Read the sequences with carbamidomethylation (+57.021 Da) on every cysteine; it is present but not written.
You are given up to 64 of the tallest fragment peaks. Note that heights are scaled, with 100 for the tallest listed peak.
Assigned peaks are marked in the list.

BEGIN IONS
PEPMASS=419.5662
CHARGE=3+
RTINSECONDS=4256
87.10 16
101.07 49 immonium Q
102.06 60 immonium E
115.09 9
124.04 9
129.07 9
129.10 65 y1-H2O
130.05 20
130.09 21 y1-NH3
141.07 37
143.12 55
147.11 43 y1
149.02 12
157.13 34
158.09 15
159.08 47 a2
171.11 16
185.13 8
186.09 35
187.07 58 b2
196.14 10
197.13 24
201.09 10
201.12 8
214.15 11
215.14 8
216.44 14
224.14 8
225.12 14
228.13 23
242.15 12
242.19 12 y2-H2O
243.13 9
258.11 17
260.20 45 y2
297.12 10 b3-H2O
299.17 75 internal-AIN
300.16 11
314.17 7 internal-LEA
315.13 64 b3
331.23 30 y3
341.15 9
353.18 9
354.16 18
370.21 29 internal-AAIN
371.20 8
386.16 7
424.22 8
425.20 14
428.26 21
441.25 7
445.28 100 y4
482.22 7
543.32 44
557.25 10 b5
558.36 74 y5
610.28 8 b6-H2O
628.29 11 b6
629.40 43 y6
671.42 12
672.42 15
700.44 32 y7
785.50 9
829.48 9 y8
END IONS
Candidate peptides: {"GEQLEAAINALK": "99%"}
Modifications: none
Mass error: -0.4 ppm
Taxon: Streptococcus mutans
Observed mass: 1255.677 Da
Order not shown by the fragments: G1-E2

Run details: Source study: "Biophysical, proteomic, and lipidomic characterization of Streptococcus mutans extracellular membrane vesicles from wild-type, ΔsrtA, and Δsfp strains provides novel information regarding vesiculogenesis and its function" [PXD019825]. The biological source of the sample is Streptococcus mutans serotype C. Experimental condition: material: cytoplasmic membrane; medium: Terleckyj defined medium; genotype: srtA deletion. Proteins were proteolysed with trypsin. The experiment used Q Exactive HF as its mass spectrometer.